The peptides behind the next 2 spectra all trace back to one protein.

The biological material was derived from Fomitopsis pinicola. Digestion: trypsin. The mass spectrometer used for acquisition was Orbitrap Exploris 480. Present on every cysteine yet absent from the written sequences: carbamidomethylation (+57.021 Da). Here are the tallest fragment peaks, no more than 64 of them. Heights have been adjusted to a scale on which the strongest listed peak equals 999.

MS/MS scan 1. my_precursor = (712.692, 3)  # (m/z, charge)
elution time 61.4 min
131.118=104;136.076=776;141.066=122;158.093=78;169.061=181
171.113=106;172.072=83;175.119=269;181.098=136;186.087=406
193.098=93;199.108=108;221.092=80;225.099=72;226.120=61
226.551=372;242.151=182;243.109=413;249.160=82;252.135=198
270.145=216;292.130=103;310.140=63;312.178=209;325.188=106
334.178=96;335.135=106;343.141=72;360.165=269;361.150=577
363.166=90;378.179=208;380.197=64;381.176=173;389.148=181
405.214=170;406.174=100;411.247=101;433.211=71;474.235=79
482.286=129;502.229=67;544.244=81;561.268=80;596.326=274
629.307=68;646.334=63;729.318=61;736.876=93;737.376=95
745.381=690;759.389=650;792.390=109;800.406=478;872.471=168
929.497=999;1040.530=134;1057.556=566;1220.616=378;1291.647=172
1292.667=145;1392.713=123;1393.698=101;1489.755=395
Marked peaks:
175.119 → y1 +R
312.178 → y2 +H
411.247 → y3 +V
482.286 → y4 +A
596.326 → y5 +N
759.389 → y6 +Y
380.197 → y6²⁺
872.471 → y7 +I
929.497 → y8 +G
1057.556 → y9 +Q
1220.616 → y10 +Y
1291.647 → y11 +A
646.334 → y11²⁺
1392.713 → y12 +T
1489.755 → y13 +P
745.381 → y13²⁺
186.087 → b2 +AN
243.109 → b3 +G
406.174 → b4 +Y
1040.530 → y9-NH3
736.876 → y13-NH3²⁺
800.406 → y14-H2O²⁺
169.061 → b2-NH3
225.099 → b3-H2O
389.148 → b4-NH3
502.229 → b5-NH3
629.307 → b6-H2O
158.093 → a2
378.179 → a4
171.113 → int(GI)
172.072 → int(NG)
181.098 → int(PT-H2O)
193.098 → int(GY-CO)
199.108 → int(PT)
221.092 → int(GY)
226.120 → int(QP)
242.151 → int(IQ)
252.135 → int(PTA-H2O)
270.145 → int(PTA)
292.130 → int(YQ)
334.178 → int(GYI)
335.135 → int(NGY)
363.166 → int(AYQ)
405.214 → int(YIQ)
433.211 → int(PTAY)
561.268 → int(PTAYQ)
136.076 → immonium Y
737.376 → y13-NH3²⁺ 13C
Interpretation: ANGYIQPTAYQGIYNAVHR
P(correct): 99%

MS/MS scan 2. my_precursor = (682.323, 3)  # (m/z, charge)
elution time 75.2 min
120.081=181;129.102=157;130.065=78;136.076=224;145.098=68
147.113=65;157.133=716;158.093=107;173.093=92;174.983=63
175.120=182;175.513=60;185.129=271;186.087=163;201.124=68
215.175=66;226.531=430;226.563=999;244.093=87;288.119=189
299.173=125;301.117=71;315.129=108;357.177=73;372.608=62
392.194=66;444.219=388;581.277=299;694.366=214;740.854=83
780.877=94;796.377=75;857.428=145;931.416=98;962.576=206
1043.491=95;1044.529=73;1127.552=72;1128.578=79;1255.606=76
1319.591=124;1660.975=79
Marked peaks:
175.120 → y1 +R
444.219 → y4 +GPD
581.277 → y5 +H
694.366 → y6 +L
857.428 → y7 +Y
1319.591 → y10 +EM[Oxidation]W
780.877 → y12²⁺ +QL
185.129 → b2 +AL
299.173 → b3 +N
158.093 → y1-NH3
157.133 → a2
186.087 → int(NA)
244.093 → int(DQ)
301.117 → int(NAD)
315.129 → int(ADQ)
357.177 → int(DQL)
136.076 → immonium Y
Interpretation: ALNADQLEM[Oxidation]WYLHGPDR
P(correct): 99%

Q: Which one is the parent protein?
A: NADP-dependent oxidoreductase domain-containing protein (FOMPIDRAFT_1124669, S8FCD8, Fomitopsis schrenkii).

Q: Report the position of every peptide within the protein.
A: ALNADQLEMWYLHGPDR (114-130), ANGYIQPTAYQGIYNAVHR (172-190).

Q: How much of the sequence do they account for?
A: The coverage comes to 36 of 340 residues, or 11%.